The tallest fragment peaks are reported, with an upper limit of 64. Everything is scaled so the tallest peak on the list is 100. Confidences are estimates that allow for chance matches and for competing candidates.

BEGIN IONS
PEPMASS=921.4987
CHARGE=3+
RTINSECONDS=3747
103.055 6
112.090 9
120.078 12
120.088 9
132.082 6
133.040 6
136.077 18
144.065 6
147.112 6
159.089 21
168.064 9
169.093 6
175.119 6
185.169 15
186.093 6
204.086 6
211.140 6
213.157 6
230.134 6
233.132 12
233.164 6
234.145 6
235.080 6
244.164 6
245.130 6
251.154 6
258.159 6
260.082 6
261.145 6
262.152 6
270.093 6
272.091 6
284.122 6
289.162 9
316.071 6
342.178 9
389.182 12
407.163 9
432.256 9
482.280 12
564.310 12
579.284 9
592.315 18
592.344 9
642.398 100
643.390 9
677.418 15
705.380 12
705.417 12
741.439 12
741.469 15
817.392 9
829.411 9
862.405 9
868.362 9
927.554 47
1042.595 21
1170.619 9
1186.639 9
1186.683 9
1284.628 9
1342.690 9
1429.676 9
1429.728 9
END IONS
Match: IVQNHIPVWVFSGDQDSVVPLLGSR - very high, 99%
PTMs: none
Theoretical neutral mass: 2761.4551 Da
Error: +6.9 ppm
Matched intensity: 44%
Bond coverage: 13 of 24
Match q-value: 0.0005
From protein: Carboxypeptidase (G4B88_011651, A0A7J6FRW9)
Position in protein: 364-388
Residues the ladder does not order: I1-V2, Q3-H5, P7-V10, G13-Q15, S17-V18, P20-L21, L22-G23
What each peak is: y6 = 642.40, y9 = 927.55, immonium W = 159.09, y10 = 1042.60, b5 = 592.32, y7 = 741.47, immonium F = 120.08, b6 = 705.42, VQN internal = 342.18, y4 = 432.26, b10 = 1186.68, y13 = 1342.69, y14 = 1429.73, y1 = 175.12, b2 = 213.16, y2 = 262.15

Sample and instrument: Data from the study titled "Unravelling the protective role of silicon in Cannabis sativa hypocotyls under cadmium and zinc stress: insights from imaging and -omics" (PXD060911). The specimen is from Cannabis sativa. The sample: material: hypocotyl; treatment: cadmium + silicon. Protease for the digest: trypsin. Fragment spectra were generated by CID and measured on TripleTOF 6600.